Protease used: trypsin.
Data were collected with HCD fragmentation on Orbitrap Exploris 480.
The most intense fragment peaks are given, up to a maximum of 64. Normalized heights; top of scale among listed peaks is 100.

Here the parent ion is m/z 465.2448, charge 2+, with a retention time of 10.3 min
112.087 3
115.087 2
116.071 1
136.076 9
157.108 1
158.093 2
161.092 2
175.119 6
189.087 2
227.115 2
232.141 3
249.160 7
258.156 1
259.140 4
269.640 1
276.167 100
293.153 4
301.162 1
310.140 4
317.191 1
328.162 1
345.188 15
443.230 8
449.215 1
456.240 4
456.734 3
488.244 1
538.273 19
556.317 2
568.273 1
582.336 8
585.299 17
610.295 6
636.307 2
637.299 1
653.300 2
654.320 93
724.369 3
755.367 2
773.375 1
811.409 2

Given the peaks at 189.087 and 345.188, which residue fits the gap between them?
The two peaks differ by 156.101; this matches arginine (R), residue mass 156.101.

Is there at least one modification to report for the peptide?
None to report.

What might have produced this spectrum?
TSRPPDTR
Est. probability: 98%

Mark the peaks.
  175.12 y1
  276.17 y2
  488.24 y4
  585.30 y5
  293.15 y5(2+)
  189.09 b2
  345.19 b3
  654.32 b6
  755.37 b7
  157.11 y1-H2O
  158.09 y1-NH3
  258.16 y2-H2O
  259.14 y2-NH3
  568.27 y5-NH3
  724.37 y6-NH3
  811.41 y7-NH3
  328.16 b3-NH3
  636.31 b6-H2O
  637.30 b6-NH3
  161.09 a2
  317.19 a3
  456.24 prec-H2O(2+)
  456.73 prec-NH3(2+)
  310.14 internal PPD
  112.09 imm(R-NH3)

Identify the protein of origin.
Large ribosomal subunit protein uL16 (rplP, B2UMT2), residues 76 to 83.

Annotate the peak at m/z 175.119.
m/z 175.119 is assigned as y1, that is, the last residue (R), charge 1+.